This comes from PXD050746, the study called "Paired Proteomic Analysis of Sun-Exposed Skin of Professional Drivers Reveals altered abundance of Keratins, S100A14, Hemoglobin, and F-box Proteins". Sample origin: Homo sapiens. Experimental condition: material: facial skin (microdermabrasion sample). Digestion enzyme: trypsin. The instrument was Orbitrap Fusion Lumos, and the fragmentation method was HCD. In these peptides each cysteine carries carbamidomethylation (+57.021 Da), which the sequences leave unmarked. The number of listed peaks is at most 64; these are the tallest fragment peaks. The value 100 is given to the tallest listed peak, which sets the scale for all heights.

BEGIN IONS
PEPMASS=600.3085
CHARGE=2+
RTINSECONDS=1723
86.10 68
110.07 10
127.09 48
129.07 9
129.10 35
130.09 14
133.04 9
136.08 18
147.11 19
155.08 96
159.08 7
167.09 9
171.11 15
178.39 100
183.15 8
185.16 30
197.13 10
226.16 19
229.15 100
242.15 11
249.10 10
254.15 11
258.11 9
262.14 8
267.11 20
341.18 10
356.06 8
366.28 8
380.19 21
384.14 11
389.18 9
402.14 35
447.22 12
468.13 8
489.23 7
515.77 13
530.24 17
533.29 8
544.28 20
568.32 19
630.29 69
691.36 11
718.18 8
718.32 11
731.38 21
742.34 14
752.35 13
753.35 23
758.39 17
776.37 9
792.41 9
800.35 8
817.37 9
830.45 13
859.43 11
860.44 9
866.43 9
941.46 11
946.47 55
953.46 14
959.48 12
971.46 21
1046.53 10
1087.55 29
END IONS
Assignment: GPVSTKPGSCPI
Match confidence: high
Modifications: only the fixed ones | Formula: C51H86N14O17S | Monoisotopic mass: 1198.6016 Da | Explained intensity: 46% | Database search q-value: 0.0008 | From protein: Elafin (PI3, P19957) | Protein positions: 67-78 | Measured neutral mass: 1198.602 Da | Termini: one end was not made by the enzyme | Residues whose order the peaks leave open: G1-P2, P7-S9, P11-I12
Fragment annotation: 86.10: imm(L/I), 127.09: a2, 133.04: imm(C(cam)), 155.08: b2, 197.13: int PV, 226.16: a3, 229.15: y2, 254.15: b3, 341.18: b4, 389.18: y3, 402.14: int PGSC, 630.29: y6, 758.39: y7, 859.43: y8, 946.47: y9, 953.46: b10-H2O, 971.46: b10